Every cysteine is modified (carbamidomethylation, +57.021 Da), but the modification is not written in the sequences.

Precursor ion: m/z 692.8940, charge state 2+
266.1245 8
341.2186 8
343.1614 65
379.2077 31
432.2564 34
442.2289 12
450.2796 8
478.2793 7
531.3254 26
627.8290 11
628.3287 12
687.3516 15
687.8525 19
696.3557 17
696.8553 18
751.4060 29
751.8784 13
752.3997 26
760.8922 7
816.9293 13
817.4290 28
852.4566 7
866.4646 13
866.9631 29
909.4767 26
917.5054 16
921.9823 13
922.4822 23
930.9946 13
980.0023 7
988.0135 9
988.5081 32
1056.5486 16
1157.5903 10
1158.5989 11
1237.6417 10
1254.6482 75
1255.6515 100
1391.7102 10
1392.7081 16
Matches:
1. ASPLVVGIAGGTASGK (0.60)
2. none of these (0.40)
Neutral mass: 1383.773 Da
Peaks accounted for:
  917.5054 y11
  450.2796 b5-H2O
Further peaks fit a co-eluting peptide: VDQVIQHPTFGTGYVSAVR/3 at m/z 692.03, with b3 343.1614, y4 432.2564, b4 442.2289, y5 531.3254, y7 751.4060, y8 852.4566, y9 909.4767, y10 1056.5486, y11 1157.5903, y12 1254.6482, y13 1391.7102

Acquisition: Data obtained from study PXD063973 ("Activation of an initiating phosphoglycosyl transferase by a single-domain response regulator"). organism=Myxococcus xanthus DK 1622. The protease used was trypsin. Acquisition: HCD on Orbitrap Exploris 480.